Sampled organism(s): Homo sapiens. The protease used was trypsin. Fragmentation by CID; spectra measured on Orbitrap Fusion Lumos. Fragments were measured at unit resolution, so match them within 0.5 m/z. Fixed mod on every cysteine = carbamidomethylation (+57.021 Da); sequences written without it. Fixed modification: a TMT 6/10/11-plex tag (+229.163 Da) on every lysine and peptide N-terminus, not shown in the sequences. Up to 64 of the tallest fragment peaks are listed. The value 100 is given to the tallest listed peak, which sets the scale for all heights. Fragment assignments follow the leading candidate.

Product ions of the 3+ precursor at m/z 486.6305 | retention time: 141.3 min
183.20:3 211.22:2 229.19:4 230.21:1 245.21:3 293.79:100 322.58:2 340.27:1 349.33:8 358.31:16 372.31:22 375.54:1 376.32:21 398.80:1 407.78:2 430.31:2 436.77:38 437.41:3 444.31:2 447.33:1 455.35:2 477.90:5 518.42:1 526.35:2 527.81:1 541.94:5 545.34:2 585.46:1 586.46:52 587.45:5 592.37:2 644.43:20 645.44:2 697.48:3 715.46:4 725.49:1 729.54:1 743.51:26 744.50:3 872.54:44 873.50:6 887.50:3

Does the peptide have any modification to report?
No, there is none to report.

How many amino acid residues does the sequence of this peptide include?
It has 8 residues.

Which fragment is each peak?
y1 +K (376.32), y2++ +L (245.21), y3 +P (586.46), y3++ (293.79), y4 +E (715.46), b2 +WE (545.34), b3 +V (644.43), b4 +V (743.51), b4++ (372.31), b5 +E (872.54), b5++ (436.77), b7++ +PL (541.94), y4-H2O (697.48), y4-H2O++ (349.33), y4++ or y1-H2O (358.31), y3 isotope (587.45), b3 isotope (645.44), b4 isotope (744.50), b5 isotope (873.50)

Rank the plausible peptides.
WEVVEPLK
Match confidence: 99%
Other candidates: none close

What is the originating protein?
PX domain-containing protein kinase-like protein (PXK, Q7Z7A4), residues 146 to 153.